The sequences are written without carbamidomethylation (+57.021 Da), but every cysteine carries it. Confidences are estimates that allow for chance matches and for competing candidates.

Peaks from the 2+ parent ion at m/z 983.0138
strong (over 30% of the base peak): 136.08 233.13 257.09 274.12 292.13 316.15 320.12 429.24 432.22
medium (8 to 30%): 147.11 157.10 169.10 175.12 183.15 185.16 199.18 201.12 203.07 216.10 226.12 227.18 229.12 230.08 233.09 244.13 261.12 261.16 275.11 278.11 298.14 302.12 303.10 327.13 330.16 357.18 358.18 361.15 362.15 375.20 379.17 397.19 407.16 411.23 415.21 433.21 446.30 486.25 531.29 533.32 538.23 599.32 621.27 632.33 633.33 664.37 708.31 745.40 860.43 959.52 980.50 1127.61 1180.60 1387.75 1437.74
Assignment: SDLLVAADSITNTMSSLVK (99%)
Calculated monoisotopic mass: 1964.0136 Da | Error: -0.3 ppm | Matched intensity: 20% | Cleavages seen: 9 of 18 | Protein: Dystrobrevin alpha (Dtna, Q9D2N4) | Position in protein: 619-637 | Organism: Mus musculus
Interpreted peaks: 316.15 b(3) | 429.24 b(4) | 203.07 b(2) | 147.11 y(1) | 1437.74 y(14) | 411.23 b(4)-H2O | 980.50 y(9) | 533.32 y(5) | 664.37 y(6) | 298.14 b(3)-H2O | 446.30 y(4)

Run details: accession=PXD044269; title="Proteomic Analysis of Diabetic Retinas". Material from Mus musculus was analysed. Recorded for this sample: strain: C57BL/6J; material: retina; extract: global proteome (no glycan enrichment). Proteolysis: trypsin. Mass spectrometer LTQ Orbitrap Velos, fragmentation HCD.